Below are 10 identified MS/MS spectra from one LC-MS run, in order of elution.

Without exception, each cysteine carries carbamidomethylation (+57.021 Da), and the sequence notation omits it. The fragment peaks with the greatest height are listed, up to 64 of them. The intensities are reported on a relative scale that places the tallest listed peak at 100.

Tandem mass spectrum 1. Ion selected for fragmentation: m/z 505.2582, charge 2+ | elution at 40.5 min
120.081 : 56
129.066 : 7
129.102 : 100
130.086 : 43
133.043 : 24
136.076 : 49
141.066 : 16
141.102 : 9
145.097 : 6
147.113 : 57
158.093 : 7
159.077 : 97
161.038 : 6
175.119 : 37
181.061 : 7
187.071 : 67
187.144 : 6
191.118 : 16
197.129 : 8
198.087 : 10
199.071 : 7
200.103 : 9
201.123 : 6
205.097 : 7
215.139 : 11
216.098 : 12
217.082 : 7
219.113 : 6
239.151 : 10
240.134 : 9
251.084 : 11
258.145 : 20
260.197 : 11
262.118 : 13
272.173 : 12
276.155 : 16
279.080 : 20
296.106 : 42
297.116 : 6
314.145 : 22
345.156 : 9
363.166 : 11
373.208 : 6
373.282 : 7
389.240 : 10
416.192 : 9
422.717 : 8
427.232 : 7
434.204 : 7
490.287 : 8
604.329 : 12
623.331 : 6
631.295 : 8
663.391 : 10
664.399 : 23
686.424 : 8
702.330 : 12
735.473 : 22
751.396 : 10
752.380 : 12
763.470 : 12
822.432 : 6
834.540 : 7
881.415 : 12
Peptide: DAAFNTIEK via the M+1 peak (90%)
Modified residues: none
Intensity explained: 47%
Taxon: Treponema denticola
Assignments: 120.081 = F immonium, 129.102 = y1-H2O+, 130.086 = y1-NH3+, 147.113 = y1+, 159.077 = a2+, 187.071 = b2+, 258.145 = y2-H2O+, 276.155 = y2+, 345.156 = FNT-H2O internal, 363.166 = FNT internal, 389.240 = y3+, 434.204 = AFNT internal, 490.287 = y4+, 604.329 = y5+, 751.396 = y6+, 822.432 = y7+

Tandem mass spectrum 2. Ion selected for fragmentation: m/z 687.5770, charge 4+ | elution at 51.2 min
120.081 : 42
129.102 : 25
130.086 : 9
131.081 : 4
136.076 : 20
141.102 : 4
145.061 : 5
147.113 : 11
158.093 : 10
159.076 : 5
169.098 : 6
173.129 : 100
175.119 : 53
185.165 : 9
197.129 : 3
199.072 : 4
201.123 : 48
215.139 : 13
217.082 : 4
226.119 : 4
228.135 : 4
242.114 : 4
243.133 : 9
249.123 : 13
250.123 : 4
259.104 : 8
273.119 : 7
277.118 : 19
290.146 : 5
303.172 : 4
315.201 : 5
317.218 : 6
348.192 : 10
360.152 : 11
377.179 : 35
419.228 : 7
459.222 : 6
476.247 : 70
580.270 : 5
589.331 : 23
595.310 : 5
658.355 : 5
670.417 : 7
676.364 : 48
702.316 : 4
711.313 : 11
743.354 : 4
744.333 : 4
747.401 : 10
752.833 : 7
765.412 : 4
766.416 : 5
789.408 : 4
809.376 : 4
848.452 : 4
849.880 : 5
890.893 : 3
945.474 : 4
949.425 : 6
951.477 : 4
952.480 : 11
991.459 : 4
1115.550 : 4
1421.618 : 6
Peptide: TVFEPAGKDHHSQGGSFDTASLVSDR via the M+2 peak (90%)
Modified residues: none
Intensity explained: 70%
Taxon: Treponema denticola
Assignments: 120.081 = F immonium, 131.081 = AS-CO internal, 141.102 = PA-CO internal, 145.061 = GS internal, 158.093 = y1-NH3+, 159.076 = AS internal, 169.098 = PA internal, 173.129 = a2+, 175.119 = y1+, 199.072 = DT-H2O internal, 201.123 = b2+, 217.082 = DT internal, 226.119 = PAG internal, 249.123 = FE-CO internal, 273.119 = y2-NH3+, 277.118 = FE internal, 290.146 = y2+, 348.192 = b3+, 360.152 = y3-NH3+, 377.179 = y3+, 459.222 = b4-H2O+, 476.247 = y4+, 589.331 = y5+, 658.355 = y6-H2O+, 676.364 = y6+, 747.401 = y7+, 809.376 = b16-H2O++, 848.452 = y8+, 945.474 = b9+, 949.425 = b18++

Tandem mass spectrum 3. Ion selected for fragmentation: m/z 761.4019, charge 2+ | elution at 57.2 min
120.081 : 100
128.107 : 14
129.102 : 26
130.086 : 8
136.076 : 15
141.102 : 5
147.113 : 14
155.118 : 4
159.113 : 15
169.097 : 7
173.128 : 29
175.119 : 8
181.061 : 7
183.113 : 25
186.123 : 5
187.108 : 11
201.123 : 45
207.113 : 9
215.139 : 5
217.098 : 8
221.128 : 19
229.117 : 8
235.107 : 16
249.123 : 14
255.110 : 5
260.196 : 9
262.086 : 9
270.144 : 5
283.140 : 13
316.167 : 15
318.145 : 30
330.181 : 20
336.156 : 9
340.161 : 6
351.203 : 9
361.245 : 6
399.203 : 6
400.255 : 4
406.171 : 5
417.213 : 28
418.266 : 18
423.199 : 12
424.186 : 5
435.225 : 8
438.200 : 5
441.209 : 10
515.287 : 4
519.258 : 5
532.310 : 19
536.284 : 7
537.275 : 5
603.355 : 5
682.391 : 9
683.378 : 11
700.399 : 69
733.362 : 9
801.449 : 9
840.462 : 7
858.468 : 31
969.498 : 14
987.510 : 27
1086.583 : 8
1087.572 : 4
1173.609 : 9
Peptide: VTFSVEGTPANGTLK via the M+1 peak (99%)
Modified residues: none
Intensity explained: 83%
Taxon: Treponema denticola
Assignments: 120.081 = F immonium, 129.102 = y1-H2O+, 130.086 = y1-NH3+, 141.102 = PA-CO internal, 147.113 = y1+, 159.113 = SV-CO internal, 169.097 = PA internal, 173.128 = a2+, 183.113 = b2-H2O+, 187.108 = SV internal, 201.123 = b2+, 207.113 = FS-CO internal, 215.139 = TL internal, 217.098 = FS-H2O internal, 221.128 = TF-CO internal, 229.117 = VE internal, 235.107 = FS internal, 249.123 = TF internal, 260.196 = y2+, 270.144 = TPA internal, 283.140 = PAN internal, 318.145 = TFS-H2O internal, 330.181 = b3-H2O+, 336.156 = TFS internal, 340.161 = PANG internal, 361.245 = y3+, 400.255 = y4-H2O+, 417.213 = b4-H2O+, 418.266 = y4+, 435.225 = b4+, 441.209 = PANGT internal, 515.287 = y5-NH3+, 532.310 = y5+, 682.391 = y7-H2O+, 683.378 = y7-NH3+, 700.399 = y7+, 801.449 = y8+, 840.462 = y9-H2O+, 858.468 = y9+, 969.498 = y10-H2O+, 987.510 = y10+, 1086.583 = y11+, 1173.609 = y12+

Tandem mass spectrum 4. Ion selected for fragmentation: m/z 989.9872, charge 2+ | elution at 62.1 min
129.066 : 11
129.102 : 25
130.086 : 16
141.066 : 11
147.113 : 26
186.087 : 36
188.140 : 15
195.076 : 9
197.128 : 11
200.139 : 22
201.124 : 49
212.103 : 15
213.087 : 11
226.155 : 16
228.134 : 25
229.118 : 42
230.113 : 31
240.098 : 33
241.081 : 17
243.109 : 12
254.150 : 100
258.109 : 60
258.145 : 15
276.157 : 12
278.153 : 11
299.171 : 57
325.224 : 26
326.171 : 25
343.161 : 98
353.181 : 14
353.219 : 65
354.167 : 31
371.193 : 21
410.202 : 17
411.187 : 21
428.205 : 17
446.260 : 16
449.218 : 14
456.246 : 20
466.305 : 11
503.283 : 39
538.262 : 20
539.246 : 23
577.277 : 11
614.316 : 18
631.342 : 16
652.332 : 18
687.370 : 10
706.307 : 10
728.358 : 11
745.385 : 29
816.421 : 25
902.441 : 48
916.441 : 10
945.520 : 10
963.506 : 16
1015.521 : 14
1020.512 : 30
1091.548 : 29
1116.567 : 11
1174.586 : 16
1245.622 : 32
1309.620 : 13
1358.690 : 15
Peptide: QEIGQIAM[+15.9949]AGFANQGGLEK via the M+1 peak (99%)
Modified residues: oxidation on M8
Intensity explained: 52%
Taxon: Treponema denticola
Assignments: 129.066 = AG internal, 129.102 = y1-H2O+, 130.086 = y1-NH3+, 147.113 = y1+, 186.087 = GQ internal, 228.134 = GGL internal, 230.113 = a2+, 240.098 = b2-H2O+, 241.081 = b2-NH3+, 243.109 = NQ internal, 258.109 = b2+, 258.145 = y2-H2O+, 276.157 = y2+, 299.171 = IGQ internal, 353.181 = b3-H2O+, 354.167 = b3-NH3+, 371.193 = b3+, 410.202 = b4-H2O+, 411.187 = b4-NH3+, 446.260 = y4+, 503.283 = y5+, 538.262 = b5-H2O+, 539.246 = b5-NH3+, 614.316 = y6-NH3+, 631.342 = y6+, 652.332 = b6-NH3+, 728.358 = y7-NH3+, 745.385 = y7+, 816.421 = y8+, 1020.512 = y10+, 1091.548 = y11+, 1174.586 = y12-CH4SO+, 1245.622 = y13-CH4SO+, 1309.620 = y13+

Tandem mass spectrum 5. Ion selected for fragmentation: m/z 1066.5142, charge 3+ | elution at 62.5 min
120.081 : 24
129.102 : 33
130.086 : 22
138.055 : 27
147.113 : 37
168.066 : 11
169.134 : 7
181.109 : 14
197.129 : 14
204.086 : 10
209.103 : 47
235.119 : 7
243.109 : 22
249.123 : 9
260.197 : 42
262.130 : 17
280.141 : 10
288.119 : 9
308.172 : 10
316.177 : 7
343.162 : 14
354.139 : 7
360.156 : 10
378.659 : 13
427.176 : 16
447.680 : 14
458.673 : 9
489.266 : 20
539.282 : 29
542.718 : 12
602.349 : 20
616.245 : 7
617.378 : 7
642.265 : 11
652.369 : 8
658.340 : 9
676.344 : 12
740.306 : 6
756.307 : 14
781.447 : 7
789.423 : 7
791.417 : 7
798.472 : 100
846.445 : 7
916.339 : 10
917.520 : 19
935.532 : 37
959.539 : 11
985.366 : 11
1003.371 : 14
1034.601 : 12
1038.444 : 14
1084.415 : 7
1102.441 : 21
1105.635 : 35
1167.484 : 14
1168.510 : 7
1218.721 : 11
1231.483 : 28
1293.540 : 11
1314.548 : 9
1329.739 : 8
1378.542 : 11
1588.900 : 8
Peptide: HAAM[+15.9949]SQNCSVEFTEGANQIAVHPVINDIK via the M+1 peak (98%)
Modified residues: oxidation on M4
Intensity explained: 82%
Taxon: Treponema denticola
Assignments: 120.081 = F immonium, 129.102 = y1-H2O+, 130.086 = y1-NH3+, 147.113 = y1+, 169.134 = PV-CO internal, 181.109 = a2+, 197.129 = PV internal, 209.103 = b2+, 235.119 = HP internal, 243.109 = QN internal, 249.123 = FT internal, 260.197 = y2+, 262.130 = b3-H2O+, 280.141 = b3+, 288.119 = TEG internal, 308.172 = AVH internal, 343.162 = IND internal, 378.659 = b7++, 427.176 = b4+, 458.673 = b8++, 489.266 = y4+, 539.282 = PVIND internal, 542.718 = b10-H2O++, 602.349 = y5+, 616.245 = b11++, 642.265 = b6+, 652.369 = PVINDI internal, 740.306 = b13++, 756.307 = b7+, 781.447 = y7-NH3+, 798.472 = y7+, 916.339 = b8+, 917.520 = y8-H2O+, 935.532 = y8+, 985.366 = b9-H2O+, 1003.371 = b9+, 1034.601 = y9+, 1038.444 = b10-CH4SO+, 1102.441 = b10+, 1105.635 = y10+, 1167.484 = b11-CH4SO+, 1218.721 = y11+, 1231.483 = b11+, 1314.548 = b12-CH4SO+, 1378.542 = b12+

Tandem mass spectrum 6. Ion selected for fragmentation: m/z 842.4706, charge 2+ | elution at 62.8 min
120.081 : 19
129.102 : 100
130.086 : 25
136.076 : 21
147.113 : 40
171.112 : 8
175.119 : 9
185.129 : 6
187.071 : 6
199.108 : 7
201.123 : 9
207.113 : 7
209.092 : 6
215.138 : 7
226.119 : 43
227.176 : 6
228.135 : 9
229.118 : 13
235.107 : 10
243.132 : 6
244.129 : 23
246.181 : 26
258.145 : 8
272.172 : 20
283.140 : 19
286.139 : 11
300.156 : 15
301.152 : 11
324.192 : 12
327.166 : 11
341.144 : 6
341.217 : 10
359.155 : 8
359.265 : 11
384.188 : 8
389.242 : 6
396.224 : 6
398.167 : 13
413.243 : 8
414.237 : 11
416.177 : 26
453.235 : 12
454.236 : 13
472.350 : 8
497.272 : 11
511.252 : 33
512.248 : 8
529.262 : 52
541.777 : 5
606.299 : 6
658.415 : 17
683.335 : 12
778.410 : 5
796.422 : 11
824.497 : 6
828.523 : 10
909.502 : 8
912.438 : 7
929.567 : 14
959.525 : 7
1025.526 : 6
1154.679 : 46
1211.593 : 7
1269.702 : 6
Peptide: IGDKDPQTGIGELLVK via the M+1 peak (99%)
Modified residues: none
Intensity explained: 62%
Taxon: Treponema denticola
Assignments: 129.102 = y1-H2O+, 130.086 = y1-NH3+, 147.113 = y1+, 171.112 = b2+, 228.135 = GIG internal, 246.181 = y2+, 258.145 = a3+, 286.139 = b3+, 300.156 = IGE internal, 301.152 = GDK internal, 327.166 = PQT internal, 341.144 = DPQ internal, 359.155 = DKD internal, 359.265 = y3+, 384.188 = PQTG internal, 396.224 = b4-H2O+, 413.243 = IGEL internal, 414.237 = b4+, 416.177 = GDKD internal, 472.350 = y4+, 497.272 = PQTGI internal, 511.252 = b5-H2O+, 529.262 = b5+, 541.777 = b11++, 606.299 = b12++, 658.415 = y6+, 828.523 = y8+, 912.438 = b9+, 929.567 = y9+, 1025.526 = b10+, 1154.679 = y11+, 1211.593 = b12+, 1269.702 = y12+

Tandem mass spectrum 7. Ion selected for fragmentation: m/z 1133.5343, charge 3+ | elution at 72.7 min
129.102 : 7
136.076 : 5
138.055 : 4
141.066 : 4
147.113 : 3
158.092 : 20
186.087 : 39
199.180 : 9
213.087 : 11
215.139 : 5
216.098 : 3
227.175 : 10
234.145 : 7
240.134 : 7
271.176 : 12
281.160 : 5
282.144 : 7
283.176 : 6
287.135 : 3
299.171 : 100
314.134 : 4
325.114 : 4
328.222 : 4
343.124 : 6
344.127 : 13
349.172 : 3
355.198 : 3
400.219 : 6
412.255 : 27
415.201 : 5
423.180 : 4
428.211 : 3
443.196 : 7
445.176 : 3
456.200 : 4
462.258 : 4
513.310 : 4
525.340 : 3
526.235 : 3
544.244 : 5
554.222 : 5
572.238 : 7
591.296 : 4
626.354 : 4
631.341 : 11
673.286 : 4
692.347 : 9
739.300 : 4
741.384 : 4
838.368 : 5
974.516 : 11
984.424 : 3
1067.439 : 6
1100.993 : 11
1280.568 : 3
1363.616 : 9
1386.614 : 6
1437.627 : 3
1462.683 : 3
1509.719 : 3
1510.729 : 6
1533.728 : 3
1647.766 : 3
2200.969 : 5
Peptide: NAIIITPDMVEPGMHMNAVGGDCPGKTELDSK via the M+1 peak (99%)
Modified residues: only the fixed ones
Intensity explained: 77%
Taxon: Treponema denticola
Assignments: 129.102 = y1-H2O+, 147.113 = y1+, 158.092 = a2+, 186.087 = b2+, 199.180 = II-CO internal, 213.087 = PD internal, 215.139 = IT internal, 227.175 = II internal, 234.145 = y2+, 271.176 = a3+, 281.160 = b3-H2O+, 282.144 = b3-NH3+, 283.176 = PGK internal, 299.171 = b3+, 314.134 = TPD internal, 328.222 = IIT internal, 344.127 = PDM internal, 349.172 = y3+, 412.255 = b4+, 423.180 = PGMH internal, 443.196 = PDMV internal, 445.176 = TPDM internal, 462.258 = y4+, 525.340 = b5+, 554.222 = PGMHM internal, 572.238 = PDMVE internal, 591.296 = y5+, 626.354 = PGKTEL internal, 692.347 = y6+, 974.516 = y9+, 1100.993 = y21++, 1280.568 = y24++, 1363.616 = y13+, 1386.614 = y26++, 1462.683 = y14+, 1533.728 = y15+, 1647.766 = y16+, 2200.969 = y21+

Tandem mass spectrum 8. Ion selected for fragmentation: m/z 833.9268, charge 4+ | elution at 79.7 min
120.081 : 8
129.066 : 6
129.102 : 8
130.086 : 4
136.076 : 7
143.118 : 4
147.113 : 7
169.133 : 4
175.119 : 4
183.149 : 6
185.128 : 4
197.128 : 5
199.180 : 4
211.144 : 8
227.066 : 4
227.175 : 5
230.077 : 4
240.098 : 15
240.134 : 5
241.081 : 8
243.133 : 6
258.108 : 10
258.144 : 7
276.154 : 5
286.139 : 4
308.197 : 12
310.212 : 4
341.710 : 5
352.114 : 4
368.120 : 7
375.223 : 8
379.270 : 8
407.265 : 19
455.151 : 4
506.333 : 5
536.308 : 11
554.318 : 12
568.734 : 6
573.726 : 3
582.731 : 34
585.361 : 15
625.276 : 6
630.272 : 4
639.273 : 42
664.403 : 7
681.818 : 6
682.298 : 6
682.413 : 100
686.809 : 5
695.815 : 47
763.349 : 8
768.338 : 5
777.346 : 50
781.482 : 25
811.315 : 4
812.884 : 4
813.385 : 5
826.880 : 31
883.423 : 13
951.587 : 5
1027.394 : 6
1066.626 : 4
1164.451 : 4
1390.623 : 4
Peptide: DDHSQVESEHLLYVLLEQEDGIVPPLVEK via the M+2 peak (99%)
Modified residues: none
Intensity explained: 83%
Taxon: Treponema denticola
Assignments: 129.102 = y1-H2O+, 130.086 = y1-NH3+, 136.076 = Y immonium, 147.113 = y1+, 169.133 = VP-CO internal, 183.149 = PL-CO internal, 197.128 = VP internal, 199.180 = LL-CO internal, 211.144 = PL internal, 227.175 = LL internal, 240.098 = EQ-H2O internal, 243.133 = LE internal, 258.108 = EQ internal, 258.144 = y2-H2O+, 276.154 = y2+, 286.139 = DGI internal, 308.197 = PPL internal, 310.212 = IVP internal, 341.710 = y6++, 368.120 = b3+, 375.223 = y3+, 407.265 = IVPP internal, 455.151 = b4+, 536.308 = PPLVE internal, 573.726 = b10-H2O++, 582.731 = b10++, 585.361 = y5+, 630.272 = b11-H2O++, 639.273 = b11++, 664.403 = y6-H2O+, 682.413 = y6+, 686.809 = b12-H2O++, 695.815 = b12++, 768.338 = b13-H2O++, 777.346 = b13++, 781.482 = y7+, 811.315 = b7+, 826.880 = b14++, 883.423 = b15++, 951.587 = y9+, 1027.394 = b9+, 1164.451 = b10+, 1390.623 = b12+

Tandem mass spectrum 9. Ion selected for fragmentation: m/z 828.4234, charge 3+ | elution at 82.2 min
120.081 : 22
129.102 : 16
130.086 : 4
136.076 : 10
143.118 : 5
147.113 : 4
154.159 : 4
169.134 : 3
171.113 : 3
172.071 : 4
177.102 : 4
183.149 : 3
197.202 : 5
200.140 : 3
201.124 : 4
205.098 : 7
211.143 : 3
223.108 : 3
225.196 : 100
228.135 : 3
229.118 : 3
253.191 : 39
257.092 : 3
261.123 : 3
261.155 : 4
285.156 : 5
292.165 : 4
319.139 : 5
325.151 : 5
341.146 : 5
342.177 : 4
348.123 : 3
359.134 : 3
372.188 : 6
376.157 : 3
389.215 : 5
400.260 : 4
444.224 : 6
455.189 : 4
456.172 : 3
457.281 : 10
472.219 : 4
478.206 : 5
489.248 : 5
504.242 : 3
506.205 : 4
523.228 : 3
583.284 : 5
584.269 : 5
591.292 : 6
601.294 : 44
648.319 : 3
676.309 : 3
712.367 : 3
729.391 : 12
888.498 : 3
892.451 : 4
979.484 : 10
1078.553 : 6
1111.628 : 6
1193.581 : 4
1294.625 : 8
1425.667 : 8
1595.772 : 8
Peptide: [+26.0157]-LLFGFGNIGIMTDVSYKPDQNK (90%)
Modified residues: an acetaldehyde adduct on the N-terminus
Intensity explained: 81%
Taxon: Treponema denticola
Assignments: 120.081 = F immonium, 129.102 = y1-H2O+, 130.086 = y1-NH3+, 136.076 = Y immonium, 143.118 = IG-CO internal, 147.113 = y1+, 171.113 = IG internal, 172.071 = GN internal, 177.102 = FG-CO internal, 200.140 = NI-CO internal, 205.098 = FG internal, 225.196 = a2+, 228.135 = NI internal, 253.191 = b2+, 261.155 = y2+, 285.156 = GNI internal, 292.165 = YK internal, 319.139 = FGN internal, 341.146 = PDQ internal, 342.177 = GNIG internal, 348.123 = MTD internal, 372.188 = y3-NH3+, 389.215 = y3+, 400.260 = b3+, 455.189 = PDQN internal, 457.281 = b4+, 504.242 = y4+, 583.284 = y5-H2O+, 584.269 = y5-NH3+, 601.294 = y5+, 712.367 = y6-NH3+, 729.391 = y6+, 888.498 = b8+, 892.451 = y7+, 979.484 = y8+, 1078.553 = y9+, 1193.581 = y10+, 1294.625 = y11+, 1425.667 = y12+, 1595.772 = y14+

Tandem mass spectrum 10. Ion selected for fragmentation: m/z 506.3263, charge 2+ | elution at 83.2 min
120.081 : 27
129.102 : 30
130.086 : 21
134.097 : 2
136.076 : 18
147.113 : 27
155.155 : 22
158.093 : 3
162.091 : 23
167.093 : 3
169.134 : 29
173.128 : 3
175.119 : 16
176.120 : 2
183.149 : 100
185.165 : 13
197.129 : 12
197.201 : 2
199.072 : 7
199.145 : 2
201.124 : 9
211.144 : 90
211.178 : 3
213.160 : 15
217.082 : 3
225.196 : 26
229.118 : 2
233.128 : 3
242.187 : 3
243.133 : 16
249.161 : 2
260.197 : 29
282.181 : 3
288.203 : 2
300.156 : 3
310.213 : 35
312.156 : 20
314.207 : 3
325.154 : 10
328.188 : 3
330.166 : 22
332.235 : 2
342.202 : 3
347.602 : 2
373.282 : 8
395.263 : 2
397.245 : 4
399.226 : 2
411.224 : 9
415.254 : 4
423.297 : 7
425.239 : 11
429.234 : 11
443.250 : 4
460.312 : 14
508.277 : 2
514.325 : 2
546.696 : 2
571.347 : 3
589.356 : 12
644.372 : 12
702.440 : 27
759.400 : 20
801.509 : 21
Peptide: [+26.0157]-IAVLESLLK (85%)
Modified residues: an acetaldehyde adduct on the N-terminus
Intensity explained: 66%
Taxon: Treponema denticola
Assignments: 129.102 = y1-H2O+, 130.086 = y1-NH3+, 147.113 = y1+, 173.128 = SL-CO internal, 183.149 = a2+, 185.165 = VL-CO internal, 199.072 = ES-H2O internal, 201.124 = SL internal, 211.144 = b2+, 213.160 = VL internal, 217.082 = ES internal, 242.187 = y2-H2O+, 243.133 = LE internal, 260.197 = y2+, 310.213 = b3+, 312.156 = LES-H2O internal, 314.207 = SLL internal, 330.166 = LES internal, 342.202 = VLE internal, 373.282 = y3+, 423.297 = b4+, 429.234 = VLES internal, 443.250 = LESL internal, 460.312 = y4+, 571.347 = y5-H2O+, 589.356 = y5+, 702.440 = y6+, 801.509 = y7+

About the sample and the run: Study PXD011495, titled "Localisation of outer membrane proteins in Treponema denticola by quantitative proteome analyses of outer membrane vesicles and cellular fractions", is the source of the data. organism=Treponema denticola ATCC 35405. Sample conditions: strain: ATCC 35405. Cleavage enzyme: trypsin. MS/MS acquired on Q Exactive.